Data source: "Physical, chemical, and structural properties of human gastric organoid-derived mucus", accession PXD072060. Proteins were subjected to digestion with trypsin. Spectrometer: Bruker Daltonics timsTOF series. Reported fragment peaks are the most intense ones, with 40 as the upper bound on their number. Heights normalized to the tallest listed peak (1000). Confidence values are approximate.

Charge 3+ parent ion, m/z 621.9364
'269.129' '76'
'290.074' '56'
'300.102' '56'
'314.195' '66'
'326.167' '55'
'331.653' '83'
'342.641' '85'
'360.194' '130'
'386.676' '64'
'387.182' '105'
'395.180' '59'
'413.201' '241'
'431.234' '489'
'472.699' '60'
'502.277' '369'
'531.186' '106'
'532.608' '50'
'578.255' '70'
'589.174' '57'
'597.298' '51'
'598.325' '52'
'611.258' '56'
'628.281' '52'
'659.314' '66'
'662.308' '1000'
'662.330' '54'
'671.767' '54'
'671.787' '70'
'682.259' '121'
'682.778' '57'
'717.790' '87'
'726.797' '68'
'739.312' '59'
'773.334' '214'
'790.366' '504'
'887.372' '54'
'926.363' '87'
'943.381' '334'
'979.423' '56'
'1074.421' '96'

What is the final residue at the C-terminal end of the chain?
Arginine (R)

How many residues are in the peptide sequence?
Number of residues: 17.

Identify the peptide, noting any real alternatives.
SPVEPSC(cam)EGMQC(cam)AAGQR (confident, 99%)

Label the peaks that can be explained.
331.653 -> y6(2+), 360.194 -> y3, 413.201 -> b4, 431.234 -> y4, 502.277 -> y5, 531.186 -> int PSC(cam)EG, 597.298 -> b6, 662.308 -> y6, 717.790 -> y13-NH3(2+), 739.312 -> b7-H2O, 773.334 -> y7-NH3, 790.366 -> y7, 943.381 -> b9, 1074.421 -> b10

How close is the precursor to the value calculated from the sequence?
Taking 621.9309 as the calculated m/z, the error equals +8.8 ppm.

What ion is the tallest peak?
Ion: y6. m/z: 662.308. Corresponds to the last 6 residues (CAAGQR), charge 1+.

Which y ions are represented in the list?
y3, y4, y5, y6 and y7.

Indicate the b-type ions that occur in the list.
b4, b6, b9 and b10.